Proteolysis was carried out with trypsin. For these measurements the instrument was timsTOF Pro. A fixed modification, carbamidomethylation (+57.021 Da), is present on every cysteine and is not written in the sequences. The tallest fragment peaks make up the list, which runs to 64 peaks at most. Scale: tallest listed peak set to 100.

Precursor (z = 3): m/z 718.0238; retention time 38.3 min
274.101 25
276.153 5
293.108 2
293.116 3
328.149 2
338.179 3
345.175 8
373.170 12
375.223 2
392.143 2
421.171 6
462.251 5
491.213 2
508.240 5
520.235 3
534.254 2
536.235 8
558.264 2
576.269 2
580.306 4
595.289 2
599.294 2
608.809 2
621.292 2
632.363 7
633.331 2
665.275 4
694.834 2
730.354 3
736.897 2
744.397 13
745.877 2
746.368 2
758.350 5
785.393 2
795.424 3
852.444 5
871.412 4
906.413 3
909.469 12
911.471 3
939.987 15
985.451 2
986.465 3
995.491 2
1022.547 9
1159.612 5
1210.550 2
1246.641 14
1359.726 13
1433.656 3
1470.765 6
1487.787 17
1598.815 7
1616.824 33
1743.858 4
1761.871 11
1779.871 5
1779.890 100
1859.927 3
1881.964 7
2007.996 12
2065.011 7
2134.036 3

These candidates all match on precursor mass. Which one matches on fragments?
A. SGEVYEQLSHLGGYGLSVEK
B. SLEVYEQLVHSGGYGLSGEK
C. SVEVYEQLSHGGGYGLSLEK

A fits best. The b and y ions that match come to 24 for A, 2 for B and 3 for C.

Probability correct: 0.99
Assignments: 274.101 (b3+); 276.153 (y2+); 338.179 (int. LSH); 345.175 (a4+); 373.170 (b4+); 375.223 (y3+); 421.171 (int. YEQ); 462.251 (y4+); 508.240 (a5+); 520.235 (int. VYEQ); 534.254 (int. YEQL); 536.235 (b5+); 580.306 (y11++); 632.363 (y6+); 665.275 (b6+); 744.397 (y14++); 795.424 (y7+); 852.444 (y8+); 906.413 (b8+); 909.469 (y9+); 939.987 (y17++); 995.491 (y18-H2O++); 1022.547 (y10+); 1159.612 (y11+); 1246.641 (y12+); 1359.726 (y13+); 1470.765 (y14-NH3+); 1487.787 (y14+); 1598.815 (y15-H2O+); 1616.824 (y15+); 1761.871 (y16-H2O+); 1779.890 (y16+); 2007.996 (y18+); 2065.011 (y19+)